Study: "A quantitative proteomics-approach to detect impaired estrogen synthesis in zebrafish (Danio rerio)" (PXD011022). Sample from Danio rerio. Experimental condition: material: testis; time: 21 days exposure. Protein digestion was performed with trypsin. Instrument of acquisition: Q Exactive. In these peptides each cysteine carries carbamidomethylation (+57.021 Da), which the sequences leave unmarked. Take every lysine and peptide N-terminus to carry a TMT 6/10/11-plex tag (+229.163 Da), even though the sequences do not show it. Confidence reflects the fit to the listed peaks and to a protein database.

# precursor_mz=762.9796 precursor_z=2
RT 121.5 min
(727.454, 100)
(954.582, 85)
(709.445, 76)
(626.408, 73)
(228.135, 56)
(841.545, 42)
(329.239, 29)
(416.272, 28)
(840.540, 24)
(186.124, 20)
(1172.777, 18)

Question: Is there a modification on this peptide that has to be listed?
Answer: No.

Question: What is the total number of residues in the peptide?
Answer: It contains 12 residues.

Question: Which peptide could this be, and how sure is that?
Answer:
1. VSPITINLINVL [0.99]

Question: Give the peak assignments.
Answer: IN internal (228.135), b1 (329.239), b2 (416.272), b4 (626.408), b5-H2O (709.445), b5 (727.454), b6 (840.540), b7 (954.582)

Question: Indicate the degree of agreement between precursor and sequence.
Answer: That is an error of -2.8 ppm, since the calculated m/z is 762.9818.

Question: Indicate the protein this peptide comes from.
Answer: ATP synthase peripheral stalk subunit OSCP, mitochondrial (atp5po, Q6DRD1), residues 98 to 109.

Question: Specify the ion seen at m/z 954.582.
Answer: Peak at m/z 954.582, assigned b7: the first 7 residues (VSPITIN), charge 1+.

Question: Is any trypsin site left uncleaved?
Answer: No.